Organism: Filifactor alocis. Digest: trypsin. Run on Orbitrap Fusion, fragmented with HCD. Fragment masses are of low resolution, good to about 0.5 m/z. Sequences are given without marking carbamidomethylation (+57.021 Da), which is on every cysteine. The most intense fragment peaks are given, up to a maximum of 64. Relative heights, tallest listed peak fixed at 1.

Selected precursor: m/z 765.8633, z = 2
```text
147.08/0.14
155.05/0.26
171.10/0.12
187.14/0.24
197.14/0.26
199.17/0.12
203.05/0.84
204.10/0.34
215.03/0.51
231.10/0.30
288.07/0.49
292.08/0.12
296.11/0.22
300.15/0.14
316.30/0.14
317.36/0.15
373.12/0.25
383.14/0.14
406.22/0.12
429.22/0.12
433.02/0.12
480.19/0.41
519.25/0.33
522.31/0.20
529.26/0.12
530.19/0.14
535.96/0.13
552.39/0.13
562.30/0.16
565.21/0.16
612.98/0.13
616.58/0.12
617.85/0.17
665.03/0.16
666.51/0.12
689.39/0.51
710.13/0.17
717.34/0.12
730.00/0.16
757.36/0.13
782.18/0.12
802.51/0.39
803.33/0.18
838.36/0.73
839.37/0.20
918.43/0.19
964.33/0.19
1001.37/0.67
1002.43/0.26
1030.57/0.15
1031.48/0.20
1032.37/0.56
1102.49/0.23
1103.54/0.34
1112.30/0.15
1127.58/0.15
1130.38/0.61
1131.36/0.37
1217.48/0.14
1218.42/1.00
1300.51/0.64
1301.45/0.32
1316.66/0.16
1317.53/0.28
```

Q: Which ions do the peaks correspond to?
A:
147.08	y1 +K
204.10	y2 +G
480.19	y4 +YI
710.13	y6 +DD
838.36	y8 +GA
1001.37	y9 +Y
1130.38	y10 +E
1300.51	y12 +GL
231.10	b2 +VM
288.07	b3 +G
530.19	b5 +LE
300.15	y3-NH3
383.14	b4-H2O
918.43	b9-H2O
203.05	a2
373.12	a4
839.37	y8 M+1
1002.43	y9 M+1
1131.36	y10 M+1
1301.45	y12 M+1

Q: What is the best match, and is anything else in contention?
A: VMGLEYGADDYIGK - almost certain, 99%

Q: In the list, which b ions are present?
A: b2, b3 and b5.

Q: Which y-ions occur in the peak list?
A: y1, y2, y4, y6, y8, y9, y10 and y12.

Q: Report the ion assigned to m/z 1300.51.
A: m/z 1300.51 represents y12, namely the last 12 residues (GLEYGADDYIGK), charge 1+.

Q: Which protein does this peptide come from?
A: Stage 0 sporulation protein A homolog (HMPREF0389_00383, D6GS27), residues 89 to 102.